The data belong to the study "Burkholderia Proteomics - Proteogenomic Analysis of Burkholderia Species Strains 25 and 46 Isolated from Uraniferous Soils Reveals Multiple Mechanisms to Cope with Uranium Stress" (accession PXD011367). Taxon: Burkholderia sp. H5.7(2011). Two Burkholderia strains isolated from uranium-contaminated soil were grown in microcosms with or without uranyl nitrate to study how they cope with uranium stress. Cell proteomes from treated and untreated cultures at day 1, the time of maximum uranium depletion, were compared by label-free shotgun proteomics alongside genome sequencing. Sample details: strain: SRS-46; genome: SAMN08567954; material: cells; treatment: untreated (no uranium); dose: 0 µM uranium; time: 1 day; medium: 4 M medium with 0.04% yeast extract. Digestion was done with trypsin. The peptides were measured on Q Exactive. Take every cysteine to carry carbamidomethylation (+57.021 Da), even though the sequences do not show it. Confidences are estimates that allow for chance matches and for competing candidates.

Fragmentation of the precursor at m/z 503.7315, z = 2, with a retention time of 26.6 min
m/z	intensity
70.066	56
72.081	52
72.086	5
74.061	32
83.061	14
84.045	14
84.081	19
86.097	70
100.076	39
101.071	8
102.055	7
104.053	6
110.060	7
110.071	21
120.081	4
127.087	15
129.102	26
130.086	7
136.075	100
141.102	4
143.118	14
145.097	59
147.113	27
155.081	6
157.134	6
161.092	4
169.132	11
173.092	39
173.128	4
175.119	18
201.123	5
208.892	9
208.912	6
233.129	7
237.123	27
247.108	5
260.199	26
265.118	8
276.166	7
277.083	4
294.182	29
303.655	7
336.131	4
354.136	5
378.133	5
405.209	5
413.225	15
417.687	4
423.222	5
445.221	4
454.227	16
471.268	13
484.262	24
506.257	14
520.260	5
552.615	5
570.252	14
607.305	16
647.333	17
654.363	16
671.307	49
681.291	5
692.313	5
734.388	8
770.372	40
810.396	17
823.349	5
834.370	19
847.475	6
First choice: ATYTM(ox)EFK [firm]
Modifications: oxidation on M5; Elemental formula: C45H67N9O15S; Monoisotopic mass: 1005.4477 Da; Mass error: +0.7 ppm; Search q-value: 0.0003; Measured neutral mass: 1005.448 Da; Residues the ladder does not order: A1-T2
Labelled peaks: {"y1": 147.113, "y2": 294.182, "y3": 423.222, "y4": 570.252, "y5": 671.307, "y6": 834.370, "y6^2": 417.687, "b2": 173.092, "y1-H2O": 129.102, "y1-NH3": 130.086, "y3-H2O": 405.209, "y4-CH4SO": 506.257, "y5-CH4SO": 607.305, "y6-CH4SO": 770.372, "b2-H2O": 155.081, "a2": 145.097, "TM(ox)E internal": 378.133, "imm. T": 74.061, "imm. E-H2O": 84.045, "imm. K-NH3": 84.081, "imm. E": 102.055, "imm. M": 104.053, "imm. F": 120.081, "imm. Y": 136.075}